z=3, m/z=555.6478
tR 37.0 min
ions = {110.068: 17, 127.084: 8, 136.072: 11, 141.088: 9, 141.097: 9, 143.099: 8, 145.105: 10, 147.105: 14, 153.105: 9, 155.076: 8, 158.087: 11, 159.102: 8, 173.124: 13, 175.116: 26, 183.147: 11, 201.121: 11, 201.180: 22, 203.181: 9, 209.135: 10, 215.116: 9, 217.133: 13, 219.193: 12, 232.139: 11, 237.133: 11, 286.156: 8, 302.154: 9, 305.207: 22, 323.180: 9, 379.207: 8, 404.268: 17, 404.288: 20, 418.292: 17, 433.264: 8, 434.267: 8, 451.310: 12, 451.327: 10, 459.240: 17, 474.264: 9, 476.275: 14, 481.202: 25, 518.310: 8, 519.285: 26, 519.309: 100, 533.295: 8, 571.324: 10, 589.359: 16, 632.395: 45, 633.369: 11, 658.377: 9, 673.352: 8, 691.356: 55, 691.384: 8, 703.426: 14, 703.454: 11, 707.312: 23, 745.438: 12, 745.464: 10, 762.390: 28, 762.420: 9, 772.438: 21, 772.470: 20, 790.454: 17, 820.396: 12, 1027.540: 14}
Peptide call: [iTRAQ8plex]-VDLASLAGTGPFGR (very strong)
Elemental formula: C67[13C]7H121N20[15N]O22 | Theoretical neutral mass: 1663.9200 Da | Bond coverage: 10 of 13 | Precursor neutral mass: 1663.922 Da
What each peak is: 175.116 [y1], 232.139 [y2], 379.207 [y3], 691.356 [y7], 762.390 [y8], 404.288 [b1], 519.309 [b2], 632.395 [b3], 703.426 [b4], 790.454 [b5], 215.116 [y2-NH3], 459.240 [y4-NH3], 673.352 [y7-H2O], 772.438 [b5-H2O]

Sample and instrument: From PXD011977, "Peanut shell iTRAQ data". Sampled organism(s): Arachis hypogaea. Sample details: run type: fraction series; material: shell; extract: high-pH reversed-phase peptide fraction; itraq channels: mixed treatment conditions. Enzyme used for proteolysis: trypsin. Measured on TripleTOF 5600.